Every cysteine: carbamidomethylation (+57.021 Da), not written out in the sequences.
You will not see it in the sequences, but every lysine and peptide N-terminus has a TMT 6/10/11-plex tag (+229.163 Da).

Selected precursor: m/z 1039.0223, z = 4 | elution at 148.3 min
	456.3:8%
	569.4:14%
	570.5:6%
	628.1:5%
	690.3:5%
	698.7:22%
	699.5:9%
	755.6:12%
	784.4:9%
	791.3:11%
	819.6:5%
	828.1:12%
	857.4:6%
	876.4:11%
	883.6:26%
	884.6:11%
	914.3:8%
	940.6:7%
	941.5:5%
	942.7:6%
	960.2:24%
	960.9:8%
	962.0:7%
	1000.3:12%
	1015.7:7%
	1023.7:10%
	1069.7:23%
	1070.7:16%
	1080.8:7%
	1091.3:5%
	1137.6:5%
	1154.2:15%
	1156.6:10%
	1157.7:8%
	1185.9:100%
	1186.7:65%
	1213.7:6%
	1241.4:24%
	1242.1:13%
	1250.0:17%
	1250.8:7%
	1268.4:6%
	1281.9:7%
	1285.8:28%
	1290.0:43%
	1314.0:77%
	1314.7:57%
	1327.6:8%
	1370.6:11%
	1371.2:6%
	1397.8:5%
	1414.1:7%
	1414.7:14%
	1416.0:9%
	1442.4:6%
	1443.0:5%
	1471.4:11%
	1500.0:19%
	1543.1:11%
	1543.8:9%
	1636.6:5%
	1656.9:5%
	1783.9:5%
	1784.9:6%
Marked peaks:
960.2  y17^2
1080.8  y19^2 +LQ
1185.9  y21^2 +PL
1250.0  y22^2 +Q
857.4  y23^3 +A
1314.0  y24^2 +G
876.4  y24^3
1370.6  y25^2 +L
1414.1  y26^2 +S
1442.4  y27^2 +G
1000.3  y29^3 +GG
1543.1  y30^2 +S
1091.3  y32^3 +GE
456.3  b2 +LL
569.4  b3 +L
698.7  b4 +E
755.6  b5 +G
883.6  b6 +Q
940.6  b7 +G
1069.7  b8 +E
1156.6  b9 +S
1213.7  b10 +G
1327.6  b12 +GG
1414.7  b13 +S
1397.8  b13-17
570.5  b3 isotope
699.5  b4 isotope
884.6  b6 isotope
941.5  b7 isotope
1070.7  b8 isotope
Assignment: LLLEGQGESGGGSLGAQPLLQPSHYGQSGISM[+15.9949]SHMDLR
Probability: 0.50
Other possibilities: LLLEGQGESGGGSLGAQPLLQPSHYGQSGISMSHM[+15.9949]DLR 0.50
Measured neutral mass: 4152.060 Da

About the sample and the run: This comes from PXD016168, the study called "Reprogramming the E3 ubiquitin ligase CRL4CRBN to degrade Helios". The sample comes from Homo sapiens. Experimental condition: run type: fraction series; strain: Jurkat; material: cells; health: T-cell acute lymphoblastic leukemia cell line; time: 4 hours; tmt channels: vehicle (DMSO) x3, ALV1 1 µM, ALV2 1 µM; fraction: 9. Digested with trypsin. Measured on Orbitrap Fusion Lumos (CID). Fragment m/z values are accurate only to about 0.5.